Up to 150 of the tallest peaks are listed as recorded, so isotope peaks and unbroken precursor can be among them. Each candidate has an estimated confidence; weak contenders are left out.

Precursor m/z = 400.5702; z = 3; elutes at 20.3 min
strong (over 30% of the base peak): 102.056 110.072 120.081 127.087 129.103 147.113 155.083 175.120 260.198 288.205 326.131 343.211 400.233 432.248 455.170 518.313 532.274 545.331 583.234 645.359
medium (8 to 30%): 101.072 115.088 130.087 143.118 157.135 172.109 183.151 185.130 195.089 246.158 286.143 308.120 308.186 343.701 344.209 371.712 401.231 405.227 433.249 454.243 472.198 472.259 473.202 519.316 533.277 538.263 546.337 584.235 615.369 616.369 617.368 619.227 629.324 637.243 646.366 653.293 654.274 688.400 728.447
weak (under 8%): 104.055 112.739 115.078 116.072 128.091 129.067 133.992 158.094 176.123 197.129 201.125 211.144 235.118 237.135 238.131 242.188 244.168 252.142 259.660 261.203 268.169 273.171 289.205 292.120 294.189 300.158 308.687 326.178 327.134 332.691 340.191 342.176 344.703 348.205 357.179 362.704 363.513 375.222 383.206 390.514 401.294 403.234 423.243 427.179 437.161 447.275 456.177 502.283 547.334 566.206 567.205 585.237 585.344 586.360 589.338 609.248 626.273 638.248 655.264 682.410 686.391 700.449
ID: LPHVAPLEPAR
Est. probability: 0.99
PTMs: none
Elemental formula: C55H90N16O14
Theoretical neutral mass: 1198.6822 Da
Matched intensity: 27%
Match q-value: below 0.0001
Protein: Hydrogenase (C3Y92_16520, A0A4P6I469)
Precursor neutral mass: 1198.689 Da
Ions assigned: y1+ = 175.120, y2+ = 246.158, y3+ = 343.211, y3++ = 172.109, y4+ = 472.259, y5+ = 585.344, b2+ = 211.144, b3+ = 348.205, b4+ = 447.275, b5+ = 518.313, b5++ = 259.660, b6+ = 615.369, b6++ = 308.186, b7+ = 728.447, y1-NH3+ = 158.094, y4-H2O+ = 454.243, y6-H2O++ = 332.691, a2+ = 183.151, internal VAP = 268.169, internal PLE = 340.191, internal PHVA = 405.227, internal PHVAP = 502.283, E immonium = 102.056, H immonium = 110.072, y1+ isotope = 176.123, b6++ isotope = 308.687, b5+ isotope = 519.316
Probable co-eluting peptide: HGMEQALGDLK (3+, m/z 400.20): y1+ = 147.113, b2+ = 195.089, y2+ = 260.198, b3+ = 326.131, y4+ = 432.248, y5+ = 545.331, b5+ = 583.234, y6+ = 616.369, b6+ = 654.274

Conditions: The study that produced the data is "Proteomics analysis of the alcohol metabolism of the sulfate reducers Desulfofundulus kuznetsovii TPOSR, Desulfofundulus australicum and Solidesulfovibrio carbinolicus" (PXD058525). Sample details: material: cells; genotype: wild type; treatment: electron donor: methanol; dose: 20 mM; medium: sulfate basal medium with cobalt and vitamin B12; time: mid-exponential phase. Digestion was done with trypsin. Acquisition: HCD on Orbitrap Exploris 480.